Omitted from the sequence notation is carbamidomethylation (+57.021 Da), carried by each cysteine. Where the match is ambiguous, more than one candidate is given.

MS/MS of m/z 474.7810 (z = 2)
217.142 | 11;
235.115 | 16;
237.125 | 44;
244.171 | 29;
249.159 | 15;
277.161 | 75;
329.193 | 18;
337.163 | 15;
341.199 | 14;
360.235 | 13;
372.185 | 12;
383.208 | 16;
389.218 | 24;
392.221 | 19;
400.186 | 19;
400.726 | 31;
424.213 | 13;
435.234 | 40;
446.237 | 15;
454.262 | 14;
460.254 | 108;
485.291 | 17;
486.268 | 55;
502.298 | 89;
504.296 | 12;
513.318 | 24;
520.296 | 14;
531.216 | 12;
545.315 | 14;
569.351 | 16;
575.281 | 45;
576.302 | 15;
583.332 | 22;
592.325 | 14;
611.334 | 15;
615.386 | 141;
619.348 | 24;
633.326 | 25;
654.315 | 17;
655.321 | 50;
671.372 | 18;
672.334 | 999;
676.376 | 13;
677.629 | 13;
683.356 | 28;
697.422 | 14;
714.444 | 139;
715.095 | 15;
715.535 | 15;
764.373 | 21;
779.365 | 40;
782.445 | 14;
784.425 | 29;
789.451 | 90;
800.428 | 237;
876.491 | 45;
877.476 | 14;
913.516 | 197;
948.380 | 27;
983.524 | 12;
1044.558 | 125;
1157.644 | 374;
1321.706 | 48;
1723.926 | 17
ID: SFVIINQK
Assignment confidence: fairly confident
Monoisotopic mass: 947.5440 Da
Mass error: +3.6 ppm
Share of listed intensity explained: 12%
Bond coverage: 4 of 7
Observed mass: 947.547 Da
Order not shown by the fragments: S1-F2, N6-K8
Identified fragments: y3 389.22 | y4 502.30 | y5 615.39 | y6 714.44 | y3-NH3 372.19 | y6-NH3 697.42 | b7-H2O 784.43

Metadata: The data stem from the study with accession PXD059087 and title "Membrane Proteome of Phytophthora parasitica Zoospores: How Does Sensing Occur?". Sample source (organism): Phytophthora nicotianae. Conditions of this sample: material: zoospore flagella membrane fraction; time: zoospore stage; medium: V8 liquid medium, then 2% water agar for 7 days, zoospores released in water; extract: membrane-enriched (Mem-PER), SDS-PAGE gel band in-gel tryptic digest. The protease here was trypsin. Tandem mass spectra were obtained on timsTOF Pro.